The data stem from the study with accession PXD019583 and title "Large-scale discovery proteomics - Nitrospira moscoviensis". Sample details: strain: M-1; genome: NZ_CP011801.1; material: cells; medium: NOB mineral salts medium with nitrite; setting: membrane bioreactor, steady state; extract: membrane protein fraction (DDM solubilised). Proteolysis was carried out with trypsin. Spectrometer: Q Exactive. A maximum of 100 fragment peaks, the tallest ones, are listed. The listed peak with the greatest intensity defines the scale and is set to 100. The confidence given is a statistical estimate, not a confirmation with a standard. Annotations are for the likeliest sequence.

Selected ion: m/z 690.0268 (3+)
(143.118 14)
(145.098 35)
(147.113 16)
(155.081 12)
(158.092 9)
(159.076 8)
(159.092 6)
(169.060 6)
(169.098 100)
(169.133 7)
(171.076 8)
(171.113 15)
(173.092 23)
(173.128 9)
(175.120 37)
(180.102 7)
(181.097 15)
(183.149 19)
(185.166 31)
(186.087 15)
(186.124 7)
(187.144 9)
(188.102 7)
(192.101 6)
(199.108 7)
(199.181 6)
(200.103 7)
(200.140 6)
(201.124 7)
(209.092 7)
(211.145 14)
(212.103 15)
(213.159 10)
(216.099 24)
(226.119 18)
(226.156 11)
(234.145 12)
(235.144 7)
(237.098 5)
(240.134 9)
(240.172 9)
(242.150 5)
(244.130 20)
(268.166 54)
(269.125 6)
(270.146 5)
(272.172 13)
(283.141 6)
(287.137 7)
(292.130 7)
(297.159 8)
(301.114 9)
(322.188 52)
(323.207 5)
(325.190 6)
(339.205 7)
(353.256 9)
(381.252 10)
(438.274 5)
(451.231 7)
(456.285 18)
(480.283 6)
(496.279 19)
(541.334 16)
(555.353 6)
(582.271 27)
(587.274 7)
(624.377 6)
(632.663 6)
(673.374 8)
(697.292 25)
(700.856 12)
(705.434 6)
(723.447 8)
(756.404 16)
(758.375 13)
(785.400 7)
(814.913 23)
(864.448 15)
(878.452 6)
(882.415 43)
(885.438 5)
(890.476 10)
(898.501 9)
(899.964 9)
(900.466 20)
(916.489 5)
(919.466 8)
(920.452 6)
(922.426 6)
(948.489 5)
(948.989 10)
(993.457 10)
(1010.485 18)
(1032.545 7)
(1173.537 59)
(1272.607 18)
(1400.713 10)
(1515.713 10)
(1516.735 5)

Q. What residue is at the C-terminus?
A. The residue is arginine (R).

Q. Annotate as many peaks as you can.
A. 175.120 is y1, 322.188 is y2, 451.231 is y3, 226.119 is y3(2+), 582.271 is y4, 697.292 is y5, 882.415 is y7, 1010.485 is y8, 1173.537 is y9, 587.274 is y9(2+), 1272.607 is y10, 1400.713 is y11, 700.856 is y11(2+), 758.375 is y12(2+), 814.913 is y13(2+), 864.448 is y14(2+), 899.964 is y15(2+), 948.489 is y16(2+), 632.663 is y16(3+), 173.092 is b2, 270.146 is b3, 158.092 is y1-NH3, 993.457 is y8-NH3, 155.081 is b2-H2O, 145.098 is a2, 242.150 is a3, 268.166 is internal PAV, 381.252 is internal PAVL, 456.285 is internal VLDK, 496.279 is internal PAVLD, 624.377 is internal PAVLDK, 948.989 is y16(2+)+i

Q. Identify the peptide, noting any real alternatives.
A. ATPAVLDKVYQGKDMEFR (99%)